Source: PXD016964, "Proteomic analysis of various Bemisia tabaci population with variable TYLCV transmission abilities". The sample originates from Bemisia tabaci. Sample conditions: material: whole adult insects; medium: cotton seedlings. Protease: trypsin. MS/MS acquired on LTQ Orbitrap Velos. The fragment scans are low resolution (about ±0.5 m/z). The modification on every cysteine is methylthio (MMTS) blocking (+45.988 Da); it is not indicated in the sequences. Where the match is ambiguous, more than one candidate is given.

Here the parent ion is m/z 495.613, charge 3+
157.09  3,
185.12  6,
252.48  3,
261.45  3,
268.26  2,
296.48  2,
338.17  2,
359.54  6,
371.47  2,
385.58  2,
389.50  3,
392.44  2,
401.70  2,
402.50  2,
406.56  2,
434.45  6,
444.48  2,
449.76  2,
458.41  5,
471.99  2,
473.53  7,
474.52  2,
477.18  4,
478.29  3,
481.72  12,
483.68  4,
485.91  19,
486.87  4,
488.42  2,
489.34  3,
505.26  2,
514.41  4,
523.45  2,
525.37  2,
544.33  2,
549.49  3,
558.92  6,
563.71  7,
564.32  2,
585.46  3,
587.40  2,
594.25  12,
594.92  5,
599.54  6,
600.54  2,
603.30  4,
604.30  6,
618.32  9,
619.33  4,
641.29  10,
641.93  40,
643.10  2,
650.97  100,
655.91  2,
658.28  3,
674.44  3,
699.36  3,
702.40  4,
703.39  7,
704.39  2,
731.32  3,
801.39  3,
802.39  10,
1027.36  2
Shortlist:
#1 AILAAHYASEVALR (99%)
Matched intensity: 46%
Bond coverage: 8 of 13
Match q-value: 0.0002
Protein match: Peptidase M24 domain-containing protein (BEMITA_LOCUS7304, A0A9P0ADD1)
Protein's organism: Bemisia tabaci
Fragment matches: 650.97 is y12^2; 641.93 is y12-18^2; 594.25 is y11^2; 558.92 is y10^2; 599.54 is b12^2; 185.12 is b2; 458.41 is y4; 674.44 is y6; 655.91 is b13^2; 587.40 is y5